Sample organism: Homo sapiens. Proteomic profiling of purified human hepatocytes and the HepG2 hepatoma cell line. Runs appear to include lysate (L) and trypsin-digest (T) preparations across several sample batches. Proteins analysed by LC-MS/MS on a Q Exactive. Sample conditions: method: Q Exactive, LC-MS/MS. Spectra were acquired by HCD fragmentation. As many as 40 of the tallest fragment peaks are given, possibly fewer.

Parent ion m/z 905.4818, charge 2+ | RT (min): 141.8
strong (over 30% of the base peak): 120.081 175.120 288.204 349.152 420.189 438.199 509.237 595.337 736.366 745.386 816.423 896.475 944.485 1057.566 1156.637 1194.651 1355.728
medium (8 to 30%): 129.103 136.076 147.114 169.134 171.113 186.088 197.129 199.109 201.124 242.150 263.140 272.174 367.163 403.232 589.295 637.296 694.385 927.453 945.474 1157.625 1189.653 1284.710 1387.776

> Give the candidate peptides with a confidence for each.
QGPTAAQVLQAGVADDLR (high)

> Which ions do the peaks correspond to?
internal-VA 171.113 | y1 175.120 | b2 186.088 | internal-PT 199.109 | internal-LQ 242.150 | y2 288.204 | b4-NH3 367.163 | y3 403.232 | b5-NH3 438.199 | b6-NH3 509.237 | y5 589.295 | b7-NH3 637.296 | b8-NH3 736.366 | y7 745.386 | y8 816.423 | precursor-H2O++ 896.475 | y9-NH3 927.453 | y9 944.485 | y10 1057.566 | y11 1156.637 | y13 1355.728